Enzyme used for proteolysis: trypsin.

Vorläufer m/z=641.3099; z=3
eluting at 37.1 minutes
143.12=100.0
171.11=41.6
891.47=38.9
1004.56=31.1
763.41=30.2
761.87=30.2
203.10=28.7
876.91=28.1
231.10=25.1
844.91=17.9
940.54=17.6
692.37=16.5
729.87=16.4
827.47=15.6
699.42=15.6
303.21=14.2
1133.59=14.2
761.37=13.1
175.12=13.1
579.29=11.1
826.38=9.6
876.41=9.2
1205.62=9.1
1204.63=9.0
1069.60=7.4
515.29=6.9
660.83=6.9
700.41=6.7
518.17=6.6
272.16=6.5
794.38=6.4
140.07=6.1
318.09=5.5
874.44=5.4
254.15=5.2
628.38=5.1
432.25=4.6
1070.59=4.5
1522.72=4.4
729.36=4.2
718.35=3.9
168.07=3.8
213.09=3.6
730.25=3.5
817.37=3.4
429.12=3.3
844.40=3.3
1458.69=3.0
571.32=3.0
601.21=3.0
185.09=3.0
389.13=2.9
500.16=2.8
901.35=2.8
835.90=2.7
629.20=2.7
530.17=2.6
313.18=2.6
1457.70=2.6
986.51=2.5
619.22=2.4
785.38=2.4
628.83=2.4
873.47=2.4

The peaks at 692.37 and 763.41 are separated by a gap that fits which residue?
A residue mass of 71.04, that of alanine (A), matches the observed gap of 71.04.

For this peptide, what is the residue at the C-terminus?
Arginine, symbol R.

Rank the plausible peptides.
AVTESDDAELQALM[Oxidation]EKR
Confidence: 0.99

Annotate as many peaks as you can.
143.12 a2; 171.11 b2; 175.12 y1; 203.10 int. TE-CO; 213.09 int. TE-H2O; 231.10 int. TE; 254.15 b3-H2O; 272.16 b3; 303.21 y2; 313.18 int. LQA; 318.09 int. SDD; 389.13 int. SDDA; 432.25 y3; 515.29 y4-CH4SO; 579.29 y4; 628.38 y5-CH4SO; 692.37 y5; 761.37 y13(2+); 763.41 y6; 817.37 y14-NH3(2+); 827.47 y7-CH4SO; 874.44 y7-NH3; 876.41 y15(2+); 891.47 y7; 1004.56 y8; 1069.60 y9-CH4SO; 1133.59 y9; 1204.63 y10; 1205.62 y10+i

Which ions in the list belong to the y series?
y1, y2, y3, y4, y5, y6, y7, y8, y9, y10, y13 and y15.

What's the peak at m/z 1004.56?
The peak at m/z 1004.56 is the ion y8, which here means the last 8 residues (LQALMEKR), charge 1+.